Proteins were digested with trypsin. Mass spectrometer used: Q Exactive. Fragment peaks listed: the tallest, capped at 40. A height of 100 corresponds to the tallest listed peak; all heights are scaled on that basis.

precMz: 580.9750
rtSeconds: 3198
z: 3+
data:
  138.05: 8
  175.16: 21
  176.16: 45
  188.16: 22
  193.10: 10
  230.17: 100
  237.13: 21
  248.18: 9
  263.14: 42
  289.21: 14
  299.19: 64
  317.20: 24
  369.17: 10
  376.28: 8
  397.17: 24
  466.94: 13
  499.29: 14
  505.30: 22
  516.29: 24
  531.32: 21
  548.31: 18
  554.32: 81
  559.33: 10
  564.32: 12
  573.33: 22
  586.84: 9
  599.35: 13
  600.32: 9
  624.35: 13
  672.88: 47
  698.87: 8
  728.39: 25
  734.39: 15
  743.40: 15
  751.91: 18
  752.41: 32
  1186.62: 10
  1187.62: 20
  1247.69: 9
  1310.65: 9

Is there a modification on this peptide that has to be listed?
Yes (a TMT 6/10/11-plex tag on the N-terminus, phosphorylation on S1 and a TMT 6/10/11-plex tag on K7).

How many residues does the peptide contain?
The peptide has 11 residues.

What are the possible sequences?
#1 (tmt)-S(ph)PGETSK(tmt)PRPF (confident, 98%)

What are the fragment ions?
230.17 -> whole tag, 263.14 -> y2, 369.17 -> a1, 397.17 -> b1, 516.29 -> y4, 531.32 -> y7 2+, 548.31 -> precursor-H3PO4 3+, 564.32 -> b7-H3PO4 2+, 586.84 -> y8-H2O 2+, 624.35 -> y9 2+, 672.88 -> y10 2+, 1247.69 -> y9

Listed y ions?
y2, y4, y7, y9 and y10.